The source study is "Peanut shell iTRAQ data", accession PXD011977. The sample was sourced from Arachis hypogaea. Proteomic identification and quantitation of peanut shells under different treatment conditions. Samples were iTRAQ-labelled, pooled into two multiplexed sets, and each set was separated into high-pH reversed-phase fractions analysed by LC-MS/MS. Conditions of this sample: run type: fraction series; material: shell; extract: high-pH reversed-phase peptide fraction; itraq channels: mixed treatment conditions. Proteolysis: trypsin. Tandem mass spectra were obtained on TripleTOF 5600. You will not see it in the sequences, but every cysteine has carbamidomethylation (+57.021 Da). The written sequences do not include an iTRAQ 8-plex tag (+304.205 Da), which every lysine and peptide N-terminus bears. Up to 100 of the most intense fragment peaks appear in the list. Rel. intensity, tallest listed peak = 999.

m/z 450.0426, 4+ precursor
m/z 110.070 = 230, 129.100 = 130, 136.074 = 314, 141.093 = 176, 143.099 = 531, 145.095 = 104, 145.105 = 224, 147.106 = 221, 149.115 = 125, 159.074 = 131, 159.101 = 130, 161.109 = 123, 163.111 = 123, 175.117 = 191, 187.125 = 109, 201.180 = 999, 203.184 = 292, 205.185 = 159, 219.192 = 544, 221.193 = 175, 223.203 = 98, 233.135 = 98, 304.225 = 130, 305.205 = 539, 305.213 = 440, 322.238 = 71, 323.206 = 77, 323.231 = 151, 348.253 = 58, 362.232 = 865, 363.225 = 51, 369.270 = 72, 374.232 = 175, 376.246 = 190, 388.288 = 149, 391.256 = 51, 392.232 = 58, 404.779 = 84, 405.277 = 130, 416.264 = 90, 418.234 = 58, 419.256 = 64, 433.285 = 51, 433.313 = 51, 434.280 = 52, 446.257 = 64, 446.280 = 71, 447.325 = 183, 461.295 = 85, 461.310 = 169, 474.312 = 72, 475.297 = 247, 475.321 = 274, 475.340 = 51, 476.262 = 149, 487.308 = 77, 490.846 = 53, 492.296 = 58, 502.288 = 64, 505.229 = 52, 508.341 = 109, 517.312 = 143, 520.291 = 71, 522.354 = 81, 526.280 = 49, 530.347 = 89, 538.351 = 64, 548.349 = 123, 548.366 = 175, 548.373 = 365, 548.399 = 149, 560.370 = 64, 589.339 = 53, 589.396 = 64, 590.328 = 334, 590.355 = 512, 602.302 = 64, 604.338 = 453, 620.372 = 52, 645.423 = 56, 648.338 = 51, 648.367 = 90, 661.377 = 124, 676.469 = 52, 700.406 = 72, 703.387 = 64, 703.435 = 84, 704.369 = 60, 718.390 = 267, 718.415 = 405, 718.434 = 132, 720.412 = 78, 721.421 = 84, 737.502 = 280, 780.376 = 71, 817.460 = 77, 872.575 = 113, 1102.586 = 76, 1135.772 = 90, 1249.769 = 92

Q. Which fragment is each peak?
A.
305.213: intact tag
362.232: b1
447.325: a2
475.321: b2
490.846: y3++
548.373: y2
560.370: y5-NH3++
590.355: b3
661.377: b4
700.406: b5-H2O
718.415: b5
817.460: b6
1249.769: b7

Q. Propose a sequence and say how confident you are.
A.
- GIDAGVKPK (firm, 99%)

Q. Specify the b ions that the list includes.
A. b1, b2, b3, b4, b5, b6 and b7.

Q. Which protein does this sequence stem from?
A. Carboxypeptidase (Ahy_B09g095411, A0A444XDS2), residues 198 to 206; it is shared, with other genes numbering 2.

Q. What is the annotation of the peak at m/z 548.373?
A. m/z 548.373 represents y2, namely the last 2 residues (PK), charge 1+.